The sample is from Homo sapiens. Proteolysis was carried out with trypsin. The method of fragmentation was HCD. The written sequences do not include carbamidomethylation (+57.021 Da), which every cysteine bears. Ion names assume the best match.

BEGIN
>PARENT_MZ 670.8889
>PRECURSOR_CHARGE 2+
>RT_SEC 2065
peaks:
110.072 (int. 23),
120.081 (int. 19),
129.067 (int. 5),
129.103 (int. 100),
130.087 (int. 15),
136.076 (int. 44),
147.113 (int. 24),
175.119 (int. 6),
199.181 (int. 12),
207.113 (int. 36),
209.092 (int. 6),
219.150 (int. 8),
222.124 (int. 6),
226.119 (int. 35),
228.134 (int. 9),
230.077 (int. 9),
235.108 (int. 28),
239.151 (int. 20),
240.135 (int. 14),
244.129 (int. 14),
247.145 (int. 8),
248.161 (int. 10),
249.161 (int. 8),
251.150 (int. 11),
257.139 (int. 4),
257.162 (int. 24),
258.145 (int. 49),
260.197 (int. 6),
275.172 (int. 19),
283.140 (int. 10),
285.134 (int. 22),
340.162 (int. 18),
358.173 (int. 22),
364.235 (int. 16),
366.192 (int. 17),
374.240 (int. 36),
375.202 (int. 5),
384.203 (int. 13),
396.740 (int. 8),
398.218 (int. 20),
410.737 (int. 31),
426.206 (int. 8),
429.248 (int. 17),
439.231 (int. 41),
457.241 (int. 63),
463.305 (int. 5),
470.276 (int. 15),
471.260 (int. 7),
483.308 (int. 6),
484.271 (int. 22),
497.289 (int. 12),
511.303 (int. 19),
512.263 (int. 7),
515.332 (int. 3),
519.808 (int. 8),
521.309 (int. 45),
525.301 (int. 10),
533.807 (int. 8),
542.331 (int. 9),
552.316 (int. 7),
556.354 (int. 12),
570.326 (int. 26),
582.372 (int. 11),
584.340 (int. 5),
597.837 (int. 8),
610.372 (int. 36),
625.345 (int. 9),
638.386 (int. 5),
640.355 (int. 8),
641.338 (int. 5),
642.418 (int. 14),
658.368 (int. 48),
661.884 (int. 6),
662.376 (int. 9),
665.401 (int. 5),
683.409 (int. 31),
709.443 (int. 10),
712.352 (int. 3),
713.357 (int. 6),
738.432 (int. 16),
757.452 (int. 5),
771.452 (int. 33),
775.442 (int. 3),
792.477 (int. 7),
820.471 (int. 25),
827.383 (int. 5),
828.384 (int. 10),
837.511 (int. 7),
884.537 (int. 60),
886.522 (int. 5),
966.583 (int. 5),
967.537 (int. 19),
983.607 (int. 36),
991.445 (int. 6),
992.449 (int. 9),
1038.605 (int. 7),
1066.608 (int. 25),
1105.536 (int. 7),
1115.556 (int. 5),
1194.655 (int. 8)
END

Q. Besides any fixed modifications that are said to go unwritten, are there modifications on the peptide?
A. No, none to report.

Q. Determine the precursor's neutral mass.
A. Taking the proton mass 1.00728 off the m/z and then multiplying by 2 gives 1339.763 Da.

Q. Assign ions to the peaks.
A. 110.072 imm H | 120.081 imm F | 129.103 y1-H2O | 130.087 y1-NH3 | 147.113 y1 | 219.150 FV-CO internal | 228.134 VQ internal | 230.077 b3 | 244.129 DK internal | 247.145 FV internal | 251.150 LH internal | 257.139 HF-CO internal | 257.162 y2-H2O | 258.145 y2-NH3 | 275.172 y2 | 285.134 HF internal | 340.162 b4-H2O | 358.173 b4 | 364.235 LLH internal | 374.240 y3 | 375.202 FVQ internal | 384.203 HFV internal | 398.218 LHF internal | 410.737 b8^2+ | 429.248 a5 | 439.231 b5-H2O | 457.241 b5 | 463.305 VLLH internal | 484.271 b9^2+ | 497.289 LHFV internal | 511.303 LLHF internal | 512.263 HFVQ internal | 521.309 y4 | 533.807 b10^2+ | 542.331 a6 | 552.316 b6-H2O | 556.354 y9^2+ | 570.326 b6 | 597.837 b11^2+ | 641.338 y5-NH3 | 658.368 y5 | 661.884 precursor-H2O^2+ | 662.376 precursor-NH3^2+ | 665.401 b7-H2O | 683.409 b7 | 771.452 y6 | 792.477 a8 | 820.471 b8 | 884.537 y7 | 966.583 y8-NH3 | 967.537 b9 | 983.607 y8 | 1038.605 a10 | 1066.608 b10 | 1194.655 b11

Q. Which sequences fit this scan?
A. GGDKVLLHFVQK 0.99

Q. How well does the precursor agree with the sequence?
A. The m/z should be 670.8879 in theory, so the error is +1.5 ppm.

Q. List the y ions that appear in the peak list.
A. y1, y2, y3, y4, y5, y6, y7, y8 and y9.

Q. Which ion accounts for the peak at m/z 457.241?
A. The peak at m/z 457.241 is assigned to b5, which represents the first 5 residues (GGDKV), charge 1+.

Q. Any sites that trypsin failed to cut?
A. 1, after K4.